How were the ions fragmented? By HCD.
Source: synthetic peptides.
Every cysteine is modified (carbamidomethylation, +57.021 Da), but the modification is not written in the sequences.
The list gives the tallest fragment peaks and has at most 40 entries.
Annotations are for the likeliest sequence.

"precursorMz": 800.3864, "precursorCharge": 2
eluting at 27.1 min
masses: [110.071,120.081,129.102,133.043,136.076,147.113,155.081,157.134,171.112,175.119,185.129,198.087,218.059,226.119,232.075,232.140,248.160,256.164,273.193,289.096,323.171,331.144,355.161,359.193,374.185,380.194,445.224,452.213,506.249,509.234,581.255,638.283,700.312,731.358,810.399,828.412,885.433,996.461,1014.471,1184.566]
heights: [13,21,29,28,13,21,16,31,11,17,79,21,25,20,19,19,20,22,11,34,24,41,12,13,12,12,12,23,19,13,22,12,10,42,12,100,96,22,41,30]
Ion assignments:
147.113  y1 +K
248.160  y2 +T
506.249  y4 +EE
731.358  y6 +PQ
828.412  y7 +P
885.433  y8 +G
1014.471  y9 +E
1184.566  y11 +GL
185.129  b2 +LA
256.164  b3 +A
129.102  y1-18
359.193  y3-18
810.399  y7-18
996.461  y9-18
157.134  a2
155.081  int(GP)
171.112  int(GL)
218.059  int(CG)
226.119  int(PQ)
232.075  int(AC)
289.096  int(ACG)
323.171  int(PPQ)
331.144  int(CGL)
355.161  int(PQE)
380.194  int(GPPQ)
452.213  int(PPQE)
581.255  int(PPQEE)
133.043  immonium C(cam)
ID: LAACGLEGPPQEETK
Confidence in the match: 99%
PTMs: only the fixed ones | Formula: C67H110N18O25S | Precursor error: -1.7 ppm | Bond coverage: 10 of 14 | Order not shown by the fragments: L1-A2, G5-L6, P10-Q11